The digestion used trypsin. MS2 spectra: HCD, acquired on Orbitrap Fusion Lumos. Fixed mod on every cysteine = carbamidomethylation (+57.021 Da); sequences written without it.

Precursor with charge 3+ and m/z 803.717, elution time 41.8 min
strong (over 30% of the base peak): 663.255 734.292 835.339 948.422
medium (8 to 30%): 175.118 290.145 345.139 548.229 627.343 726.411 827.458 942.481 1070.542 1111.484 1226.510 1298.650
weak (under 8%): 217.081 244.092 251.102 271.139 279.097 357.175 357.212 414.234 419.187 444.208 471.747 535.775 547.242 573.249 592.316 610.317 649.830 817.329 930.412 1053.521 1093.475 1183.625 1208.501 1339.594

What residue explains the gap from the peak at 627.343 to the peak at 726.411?
The residue mass of valine (V) is 99.068, which matches the gap of 99.068.

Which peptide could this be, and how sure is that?
KVENGVVTDQIDYLTADEEDR - 99%

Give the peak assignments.
175.118,y1
217.081,internal-TD
244.092,internal-EN
251.102,internal-DY-CO
271.139,internal-NGV
279.097,internal-DY
290.145,y2
345.139,internal-TDQ
357.175,internal-DQI
357.212,b3
414.234,b8²⁺
419.187,y3
444.208,internal-VTDQ
471.747,b9²⁺
535.775,b10²⁺
547.242,y9-H2O²⁺
548.229,y4
592.316,b11²⁺
610.317,b6-NH3
627.343,b6
649.830,b12²⁺
663.255,y5
726.411,b7
734.292,y6
817.329,y7-H2O
827.458,b8
835.339,y7
930.412,y8-H2O
942.481,b9
948.422,y8
1053.521,b10-NH3
1070.542,b10
1093.475,y9-H2O
1111.484,y9
1183.625,b11
1208.501,y10-H2O
1226.510,y10
1298.650,b12
1339.594,y11

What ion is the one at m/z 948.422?
The peak at m/z 948.422 belongs to y8, i.e. the last 8 residues (LTADEEDR), charge 1+.

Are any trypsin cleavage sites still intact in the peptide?
Number missed: 1, directly after K1.

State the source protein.
DNA-directed RNA polymerase subunit beta (rpoB, P60281), residues 509 to 529.

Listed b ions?
b3, b6, b7, b8, b9, b10, b11 and b12.